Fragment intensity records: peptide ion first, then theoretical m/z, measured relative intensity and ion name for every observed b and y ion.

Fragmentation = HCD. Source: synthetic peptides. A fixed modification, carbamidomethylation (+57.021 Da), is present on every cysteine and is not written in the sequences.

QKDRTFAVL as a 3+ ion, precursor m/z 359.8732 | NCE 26
1) 132.102 : 100 "y1"
2) 388.706 : 4 "b6^2"
3) 424.225 : 27 "b7^2"
4) 473.759 : 15 "b8^2"
5) 629.337 : 3 "b5"
6) 776.405 : 5 "b6"
7) 847.442 : 49 "b7"

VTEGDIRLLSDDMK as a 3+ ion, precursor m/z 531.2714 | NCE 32
1) 147.113 : 38 "y1"
2) 201.123 : 31 "b2"
3) 278.153 : 76 "y2"
4) 393.180 : 13 "y3"
5) 489.258 : 2 "y8^2"
6) 502.214 : 1 "b5"
7) 508.207 : 3 "y4"
8) 545.800 : 58 "y9^2"
9) 595.239 : 9 "y5"
10) 603.313 : 2 "y10^2"
11) 631.824 : 34 "y11^2"
12) 696.345 : 79 "y12^2"
13) 708.323 : 3 "y6"
14) 746.869 : 100 "y13^2"
15) 821.407 : 3 "y7"
16) 884.484 : 1 "b8"
17) 977.508 : 1 "y8"
18) 1090.593 : 2 "y9"
19) 1262.641 : 2 "y11"

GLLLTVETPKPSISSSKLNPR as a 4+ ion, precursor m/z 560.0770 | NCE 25
1) 171.113 : 23 "b2"
2) 175.119 : 1 "y1"
3) 272.172 : 1 "y2"
4) 284.197 : 31 "b3"
5) 314.200 : 1 "y5^2"
6) 357.716 : 1 "y6^2"
7) 386.215 : 1 "y3"
8) 395.891 : 1 "y11^3"
9) 397.281 : 4 "b4"
10) 401.233 : 1 "y7^2"
11) 444.749 : 1 "y8^2"
12) 470.940 : 1 "y13^3"
13) 498.329 : 1 "b5"
14) 499.299 : 2 "y4"
15) 501.291 : 1 "y9^2"
16) 504.623 : 4 "y14^3"
17) 544.807 : 1 "y10^2"
18) 547.637 : 5 "y15^3"
19) 580.660 : 19 "y16^3"
20) 593.333 : 3 "y11^2"
21) 614.342 : 100 "y17^3"
22) 627.394 : 1 "y5"
23) 652.037 : 84 "y18^3"
24) 656.045 : 1 "b19^3"
25) 657.380 : 1 "y12^2"
26) 689.732 : 57 "y19^3"
27) 705.907 : 6 "y13^2"
28) 714.426 : 1 "y6"
29) 756.431 : 3 "y14^2"
30) 801.458 : 1 "y7"
31) 820.952 : 6 "y15^2"
32) 870.486 : 2 "y16^2"
33) 888.490 : 1 "y8"
34) 921.010 : 3 "y17^2"
35) 977.552 : 1 "y18^2"
36) 1185.659 : 1 "y11"

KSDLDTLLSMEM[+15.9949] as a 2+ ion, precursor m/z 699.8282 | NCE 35
1) 166.053 : 100 "y1"
2) 216.134 : 2 "b2"
3) 295.096 : 35 "y2"
4) 331.161 : 5 "b3"
5) 426.136 : 13 "y3"
6) 444.245 : 5 "b4"
7) 487.264 : 2 "b9^2"
8) 513.168 : 11 "y4"
9) 559.272 : 13 "b5"
10) 626.252 : 3 "y5"
11) 660.320 : 11 "b6"
12) 773.404 : 26 "b7"
13) 886.488 : 17 "b8"
14) 973.520 : 15 "b9"
15) 1104.561 : 7 "b10"
16) 1233.603 : 4 "b11"

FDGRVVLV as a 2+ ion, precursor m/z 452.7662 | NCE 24
1) 118.086 : 23 "y1"
2) 231.170 : 53 "y2"
3) 263.103 : 15 "b2"
4) 337.685 : 16 "b6^2"
5) 394.227 : 17 "b7^2"
6) 476.225 : 3 "b4"
7) 575.294 : 10 "b5"
8) 642.430 : 38 "y6"
9) 674.362 : 100 "b6"
10) 757.457 : 35 "y7"
11) 787.446 : 63 "b7"

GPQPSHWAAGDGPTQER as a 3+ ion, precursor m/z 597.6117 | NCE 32
1) 155.081 : 31 "b2"
2) 175.119 : 13 "y1"
3) 283.140 : 15 "b3"
4) 304.162 : 4 "y2"
5) 315.664 : 23 "y5^2"
6) 344.175 : 8 "y6^2"
7) 380.193 : 1 "b4"
8) 395.685 : 2 "b7^2"
9) 401.688 : 1 "y7^2"
10) 430.199 : 1 "y8^2"
11) 431.204 : 6 "b8^2"
12) 432.220 : 14 "y3"
13) 465.717 : 1 "y9^2"
14) 466.722 : 3 "b9^2"
15) 467.225 : 3 "b5"
16) 495.233 : 1 "b10^2"
17) 533.268 : 23 "y4"
18) 552.747 : 1 "b11^2"
19) 594.276 : 2 "y11^2"
20) 604.284 : 11 "b6"
21) 630.321 : 37 "y5"
22) 662.805 : 27 "y12^2"
23) 680.307 : 1 "b14^2"
24) 687.342 : 100 "y6"
25) 706.321 : 8 "y13^2"
26) 754.847 : 68 "y14^2"
27) 790.363 : 4 "b7"
28) 802.369 : 18 "y7"
29) 818.877 : 1 "y15^2"
30) 859.390 : 59 "y8"
31) 861.400 : 9 "b8"
32) 930.428 : 57 "y9"
33) 932.437 : 9 "b9"
34) 989.459 : 3 "b10"
35) 1001.465 : 57 "y10"
36) 1104.486 : 5 "b11"
37) 1161.507 : 5 "b12"
38) 1187.544 : 32 "y11"
39) 1324.603 : 2 "y12"
40) 1411.635 : 2 "y13"

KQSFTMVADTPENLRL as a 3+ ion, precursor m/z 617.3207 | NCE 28
1) 132.102 : 21 "y1"
2) 288.203 : 15 "y2"
3) 371.216 : 70 "y6^2"
4) 401.287 : 6 "y3"
5) 411.713 : 8 "b7^2"
6) 421.740 : 10 "y7^2"
7) 515.330 : 11 "y4"
8) 555.268 : 26 "b10^2"
9) 592.309 : 9 "b5"
10) 644.373 : 14 "y5"
11) 723.349 : 54 "b6"
12) 741.425 : 100 "y6"
13) 822.418 : 29 "b7"
14) 842.473 : 20 "y7"
15) 893.455 : 13 "b8"
16) 957.500 : 25 "y8"
17) 1008.482 : 22 "b9"
18) 1028.537 : 13 "y9"

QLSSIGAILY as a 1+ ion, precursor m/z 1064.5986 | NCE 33
1) 182.081 : 2 "y1"
2) 242.150 : 100 "b2"
3) 295.165 : 17 "y2"
4) 329.182 : 45 "b3"
5) 408.249 : 2 "y3"
6) 416.214 : 50 "b4"
7) 529.298 : 33 "b5"
8) 586.320 : 9 "b6"
9) 649.392 : 1 "y6"
10) 657.357 : 32 "b7"
11) 770.441 : 11 "b8"
12) 883.525 : 3 "b9"

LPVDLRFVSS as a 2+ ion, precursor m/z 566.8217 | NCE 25
1) 106.050 : 2 "y1"
2) 193.082 : 10 "y2"
3) 211.144 : 11 "b2"
4) 292.150 : 1 "y3"
5) 310.213 : 4 "b3"
6) 421.250 : 2 "b7^2"
7) 425.239 : 4 "b4"
8) 439.219 : 1 "y4"
9) 461.753 : 2 "y8^2"
10) 470.784 : 11 "b8^2"
11) 510.280 : 100 "y9^2"
12) 514.300 : 11 "b9^2"
13) 538.324 : 1 "b5"
14) 595.320 : 4 "y5"
15) 694.425 : 1 "b6"
16) 708.404 : 8 "y6"
17) 823.431 : 22 "y7"
18) 841.493 : 2 "b7"
19) 922.499 : 26 "y8"
20) 940.561 : 10 "b8"
21) 1019.552 : 13 "y9"
22) 1027.594 : 2 "b9"

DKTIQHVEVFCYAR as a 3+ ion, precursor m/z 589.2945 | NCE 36
1) 175.119 : 17 "y1"
2) 244.129 : 13 "b2"
3) 246.156 : 10 "y2"
4) 345.177 : 7 "b3"
5) 362.193 : 11 "b6^2"
6) 409.219 : 14 "y3"
7) 411.727 : 2 "b7^2"
8) 458.261 : 5 "b4"
9) 476.248 : 5 "b8^2"
10) 569.250 : 25 "y4"
11) 586.320 : 6 "b5"
12) 590.782 : 21 "y9^2"
13) 654.811 : 4 "y10^2"
14) 711.353 : 2 "y11^2"
15) 716.318 : 57 "y5"
16) 723.378 : 19 "b6"
17) 761.877 : 9 "y12^2"
18) 815.387 : 43 "y6"
19) 822.447 : 2 "b7"
20) 944.429 : 100 "y7"
21) 951.489 : 4 "b8"
22) 1043.498 : 49 "y8"
23) 1050.558 : 2 "b9"
24) 1180.557 : 22 "y9"
25) 1308.615 : 6 "y10"